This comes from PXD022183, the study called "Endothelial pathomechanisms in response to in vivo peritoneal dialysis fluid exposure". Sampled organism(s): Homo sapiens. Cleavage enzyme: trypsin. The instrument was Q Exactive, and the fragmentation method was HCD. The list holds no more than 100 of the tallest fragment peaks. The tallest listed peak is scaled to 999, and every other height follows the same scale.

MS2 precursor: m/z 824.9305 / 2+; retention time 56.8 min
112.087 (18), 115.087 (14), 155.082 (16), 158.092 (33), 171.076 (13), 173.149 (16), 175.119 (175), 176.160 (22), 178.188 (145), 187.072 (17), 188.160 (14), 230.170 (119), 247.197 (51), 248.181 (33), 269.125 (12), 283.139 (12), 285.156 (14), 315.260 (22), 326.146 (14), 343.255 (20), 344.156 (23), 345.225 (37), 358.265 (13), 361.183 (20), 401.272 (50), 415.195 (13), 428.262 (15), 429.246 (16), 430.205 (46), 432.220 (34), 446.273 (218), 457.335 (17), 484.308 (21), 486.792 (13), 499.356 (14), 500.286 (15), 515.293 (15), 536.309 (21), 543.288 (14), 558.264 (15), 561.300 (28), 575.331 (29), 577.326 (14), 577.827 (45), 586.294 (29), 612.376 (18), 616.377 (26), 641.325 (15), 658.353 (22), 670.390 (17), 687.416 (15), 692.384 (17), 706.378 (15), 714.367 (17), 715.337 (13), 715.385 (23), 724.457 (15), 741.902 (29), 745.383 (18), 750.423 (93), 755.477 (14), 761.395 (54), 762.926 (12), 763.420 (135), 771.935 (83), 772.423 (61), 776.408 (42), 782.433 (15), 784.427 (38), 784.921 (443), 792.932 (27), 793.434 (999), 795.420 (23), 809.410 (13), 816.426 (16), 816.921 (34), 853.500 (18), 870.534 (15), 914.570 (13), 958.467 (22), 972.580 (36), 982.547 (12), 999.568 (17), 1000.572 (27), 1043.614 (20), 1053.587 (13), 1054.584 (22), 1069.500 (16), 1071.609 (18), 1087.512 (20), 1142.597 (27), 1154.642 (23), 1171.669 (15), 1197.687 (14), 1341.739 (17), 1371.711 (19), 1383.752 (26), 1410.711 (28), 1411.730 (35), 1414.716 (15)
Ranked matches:
1) [+229.1629]-IRELEEAM[+15.9949]AGER (confidence 90%)
Modified residues: a TMT 6/10/11-plex tag on the N-terminus and oxidation on M8; Formula: C65[13C]4H118N19[15N]O24S; Calculated mass: 1647.8453 Da; Precursor mass error: +0.7 ppm; Bond coverage: 6 of 11; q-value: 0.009; Protein match: Lamin-B2 (LMNB2, Q03252); Residues: 335-346; Precursor neutral mass: 1647.846 Da; Residues whose order the peaks leave open: E3-E6, A7-M8, G10-E11
Interpreted peaks: 112.087 R-NH3 immonium, 158.092 y1-NH3, 175.119 y1, 230.170 tag ion, 315.260 a1, 343.255 b1, 344.156 y3-NH3, 361.183 y3, 415.195 y4-NH3, 432.220 y4, 499.356 b2, 500.286 b6++, 586.294 y6-CH4SO, 715.337 y7-CH4SO, 724.457 b4-NH3, 792.932 precursor-CH4SO++, 853.500 b5-NH3, 982.547 b6-NH3, 999.568 b6, 1053.587 b7-NH3